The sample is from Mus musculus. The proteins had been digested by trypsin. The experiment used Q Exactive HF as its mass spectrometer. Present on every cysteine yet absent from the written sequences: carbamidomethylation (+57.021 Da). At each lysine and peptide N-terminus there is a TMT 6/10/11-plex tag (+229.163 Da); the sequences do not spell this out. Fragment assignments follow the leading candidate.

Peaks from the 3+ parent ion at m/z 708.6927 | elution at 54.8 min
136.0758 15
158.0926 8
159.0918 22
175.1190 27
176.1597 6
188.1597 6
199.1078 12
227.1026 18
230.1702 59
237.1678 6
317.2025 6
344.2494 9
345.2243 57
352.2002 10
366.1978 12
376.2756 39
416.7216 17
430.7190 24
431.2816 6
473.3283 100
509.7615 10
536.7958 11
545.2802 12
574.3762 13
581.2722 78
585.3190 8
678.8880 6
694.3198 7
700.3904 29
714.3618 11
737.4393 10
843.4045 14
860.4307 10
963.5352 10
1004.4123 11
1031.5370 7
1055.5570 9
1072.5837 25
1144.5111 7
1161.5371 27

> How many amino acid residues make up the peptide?
A total of 13 residues.

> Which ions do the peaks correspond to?
376.2756 -> y1 +K, 473.3283 -> y2 +P, 237.1678 -> y2++, 574.3762 -> y3 +T, 737.4393 -> y4 +Y, 963.5352 -> y6 +PE, 317.2025 -> b1 +S, 366.1978 -> b4++ +REE, 860.4307 -> b5 +E, 430.7190 -> b5++, 1161.5371 -> b7 +WD, 581.2722 -> b7++, 694.3198 -> b9++ +PE, 585.3190 -> b3-NH3, 714.3618 -> b4-NH3, 843.4045 -> b5-NH3, 1144.5111 -> b7-NH3, 199.1078 -> int. TP, 227.1026 -> int. PE, 136.0758 -> imm(Y), 159.0918 -> imm(W), 230.1702 -> whole tag

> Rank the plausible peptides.
SREEEWDPEYTPK - 0.99

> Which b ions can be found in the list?
b1, b4, b5, b7 and b9.

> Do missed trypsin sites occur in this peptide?
1 found, after R2.